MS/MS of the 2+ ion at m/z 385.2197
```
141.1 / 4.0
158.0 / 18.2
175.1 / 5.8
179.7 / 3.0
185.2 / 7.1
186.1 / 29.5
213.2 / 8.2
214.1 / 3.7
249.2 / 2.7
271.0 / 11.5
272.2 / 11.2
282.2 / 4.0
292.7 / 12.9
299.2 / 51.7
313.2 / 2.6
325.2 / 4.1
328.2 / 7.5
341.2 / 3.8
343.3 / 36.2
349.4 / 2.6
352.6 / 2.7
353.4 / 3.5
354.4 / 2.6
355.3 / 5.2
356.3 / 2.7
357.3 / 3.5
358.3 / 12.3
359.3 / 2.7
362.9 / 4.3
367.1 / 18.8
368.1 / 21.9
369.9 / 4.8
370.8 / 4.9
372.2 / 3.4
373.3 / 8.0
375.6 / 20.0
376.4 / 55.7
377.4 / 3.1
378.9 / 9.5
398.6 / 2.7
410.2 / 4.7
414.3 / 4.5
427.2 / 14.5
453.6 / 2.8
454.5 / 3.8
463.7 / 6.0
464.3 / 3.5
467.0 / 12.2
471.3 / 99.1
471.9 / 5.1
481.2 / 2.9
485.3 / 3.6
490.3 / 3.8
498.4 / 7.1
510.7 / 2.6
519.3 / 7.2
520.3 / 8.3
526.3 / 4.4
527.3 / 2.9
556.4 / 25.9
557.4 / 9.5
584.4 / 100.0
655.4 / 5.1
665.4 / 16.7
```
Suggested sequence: NALQAPR [99%]
Modified residues: none
Theoretical neutral mass: 768.4242 Da
Precursor error: +0.8 ppm
Share of listed intensity explained: 61%
Residues the ladder does not order: none
Interpreted peaks:
ion	m/z
y5	584.4
y4	471.3
parent-H2O 2+	376.4
b3	299.2
y3	343.3
b2	186.1
a2 or y1-NH3	158.0
b4	427.2
y5 2+	292.7
a3	271.0
y2	272.2
b5	498.4
y1	175.1
y6	655.4
b4-NH3	410.2
y3-H2O	325.2
b3-NH3	282.2
b5-NH3	481.2

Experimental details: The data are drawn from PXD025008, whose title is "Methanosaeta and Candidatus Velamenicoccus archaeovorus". The sample: run type: fraction series; organism: Methanosaeta and Candidatus Velamenicoccus archaeovorus (enrichment culture); material: cells; medium: methanogenic medium with limonene as carbon source; fraction: gel slice 10. Proteins were cut into peptides with trypsin. Fragmentation was carried out by CID, with LTQ Orbitrap Velos as the instrument. Fragments were measured at unit resolution, so match them within 0.5 m/z.